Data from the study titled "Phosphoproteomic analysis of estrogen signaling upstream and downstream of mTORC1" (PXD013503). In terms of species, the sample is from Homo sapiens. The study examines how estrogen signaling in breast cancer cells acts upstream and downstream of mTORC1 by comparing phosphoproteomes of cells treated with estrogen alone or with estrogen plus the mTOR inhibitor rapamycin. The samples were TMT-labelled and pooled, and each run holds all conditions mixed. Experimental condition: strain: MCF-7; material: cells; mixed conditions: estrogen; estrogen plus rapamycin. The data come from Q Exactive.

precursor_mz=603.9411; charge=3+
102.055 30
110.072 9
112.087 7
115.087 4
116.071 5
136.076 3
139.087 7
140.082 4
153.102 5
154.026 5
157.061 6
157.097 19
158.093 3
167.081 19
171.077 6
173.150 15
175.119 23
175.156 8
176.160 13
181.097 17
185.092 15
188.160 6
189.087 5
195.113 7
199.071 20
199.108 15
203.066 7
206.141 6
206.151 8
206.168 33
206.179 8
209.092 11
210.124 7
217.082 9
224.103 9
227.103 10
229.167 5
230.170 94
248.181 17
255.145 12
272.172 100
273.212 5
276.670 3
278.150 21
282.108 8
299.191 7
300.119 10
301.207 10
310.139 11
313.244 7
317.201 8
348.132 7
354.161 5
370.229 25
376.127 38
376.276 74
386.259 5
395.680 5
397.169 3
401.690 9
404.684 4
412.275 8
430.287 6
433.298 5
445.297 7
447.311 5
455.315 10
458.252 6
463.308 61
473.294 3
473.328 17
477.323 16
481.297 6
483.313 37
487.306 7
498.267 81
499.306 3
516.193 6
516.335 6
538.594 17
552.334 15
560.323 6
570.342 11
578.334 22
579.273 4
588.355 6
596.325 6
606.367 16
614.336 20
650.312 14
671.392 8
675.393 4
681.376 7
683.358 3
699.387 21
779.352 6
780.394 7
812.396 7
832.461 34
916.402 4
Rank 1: (tmt)-AS(ph)ISEPSDTDPEPR
Probability correct: 99%
Next best: none in contention
Modifications: a TMT 6/10/11-plex tag on the N-terminus and phosphorylation on S2
Elemental formula: C69[13C]4H118N18[15N]O32P
Calculated monoisotopic mass: 1808.8032 Da
Protein: Serine/threonine-protein kinase 11-interacting protein (STK11IP, Q8N1F8)
Protein positions: 386-399
Stretches of unproven order: S2-P6, S7-D10, P11-E12
Fragment annotation: immonium E 102.055, immonium R-NH3 112.087, y(1)-NH3 158.093, y(1) 175.119, tag ion 230.170, y(2)-NH3 255.145, y(2) 272.172, a(1) 273.212, int(PSD-H2O) 282.108, int(PSD) 300.119, b(1) 301.207, b(2)-H3PO4 370.229, b(3)-H3PO4 483.313, y(4) 498.267, int(PSDTD) 516.193, b(4)-H3PO4 570.342, b(4)-H2O 650.312, b(5)-H3PO4 699.387, b(5)-H2O 779.352, y(8) 916.402